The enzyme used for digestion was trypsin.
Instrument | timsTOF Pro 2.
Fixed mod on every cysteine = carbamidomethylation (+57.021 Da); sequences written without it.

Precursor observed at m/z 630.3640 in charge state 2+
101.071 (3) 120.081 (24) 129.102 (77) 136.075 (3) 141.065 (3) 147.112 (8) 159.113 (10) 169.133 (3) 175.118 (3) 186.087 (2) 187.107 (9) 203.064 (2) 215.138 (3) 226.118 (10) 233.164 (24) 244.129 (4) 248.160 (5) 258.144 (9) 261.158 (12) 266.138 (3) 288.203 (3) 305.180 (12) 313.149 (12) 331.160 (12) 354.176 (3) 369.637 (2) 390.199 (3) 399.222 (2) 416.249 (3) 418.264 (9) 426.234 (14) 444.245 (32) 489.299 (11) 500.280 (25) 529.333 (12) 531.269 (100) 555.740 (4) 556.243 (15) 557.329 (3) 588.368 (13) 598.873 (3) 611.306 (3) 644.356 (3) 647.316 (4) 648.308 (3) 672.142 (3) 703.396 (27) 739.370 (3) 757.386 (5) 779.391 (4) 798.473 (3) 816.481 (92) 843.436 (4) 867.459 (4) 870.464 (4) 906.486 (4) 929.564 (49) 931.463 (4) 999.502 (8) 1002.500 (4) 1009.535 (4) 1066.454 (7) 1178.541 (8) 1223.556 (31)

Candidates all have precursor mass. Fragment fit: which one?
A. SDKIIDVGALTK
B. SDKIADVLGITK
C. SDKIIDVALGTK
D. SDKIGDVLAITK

C - SDKIIDVALGTK.

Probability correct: 0.99
Peak identities: y1 147.112 | y2 248.160 | y3 305.180 | y4 418.264 | y5 489.299 | y6 588.368 | y7 703.396 | y8 816.481 | y9 929.564 | y10²⁺ 529.333 | b2 203.064 | b3 331.160 | b4 444.245 | b5 557.329 | y1-H2O 129.102 | y8-H2O 798.473 | b3-H2O 313.149 | b4-H2O 426.234 | a4 416.249 | int(IDVA) 399.222